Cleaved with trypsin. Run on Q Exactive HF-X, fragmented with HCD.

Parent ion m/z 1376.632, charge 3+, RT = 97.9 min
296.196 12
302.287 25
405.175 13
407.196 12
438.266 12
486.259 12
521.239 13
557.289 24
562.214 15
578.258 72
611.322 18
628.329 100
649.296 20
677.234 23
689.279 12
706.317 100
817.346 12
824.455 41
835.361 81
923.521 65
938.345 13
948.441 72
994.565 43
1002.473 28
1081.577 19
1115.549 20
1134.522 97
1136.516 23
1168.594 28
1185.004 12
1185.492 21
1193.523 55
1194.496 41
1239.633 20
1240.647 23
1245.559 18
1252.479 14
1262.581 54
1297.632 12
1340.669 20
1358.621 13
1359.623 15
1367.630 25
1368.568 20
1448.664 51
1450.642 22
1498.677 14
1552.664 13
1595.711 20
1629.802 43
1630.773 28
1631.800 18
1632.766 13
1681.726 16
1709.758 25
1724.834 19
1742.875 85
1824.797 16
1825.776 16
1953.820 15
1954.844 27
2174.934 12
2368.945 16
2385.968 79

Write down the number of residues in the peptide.
It has 38 residues.

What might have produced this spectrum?
1. KEEVAAPVVASSATSSDIPDGYEDNFWQWLEGAGNMEK 0.99

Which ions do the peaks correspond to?
296.196 PVV internal
407.196 y3
486.259 b4
521.239 y4
557.289 b5
562.214 PDGYE internal
578.258 y5
611.322 b13-H2O++
628.329 b6
649.296 y6
689.279 y7-NH3
706.317 y7
817.346 y8-H2O
824.455 b8
835.361 y8
923.521 b9
948.441 y9
994.565 b10
1081.577 b11
1134.522 y10
1185.004 y20-NH3++
1193.523 y20++
1239.633 b13
1240.647 b13 iso1
1245.559 y11-NH3
1262.581 y11
1448.664 y12
1595.711 y13
1629.802 b17
1709.758 y14
1742.875 b18
1824.797 y15
1953.820 y16
2368.945 y20-NH3
2385.968 y20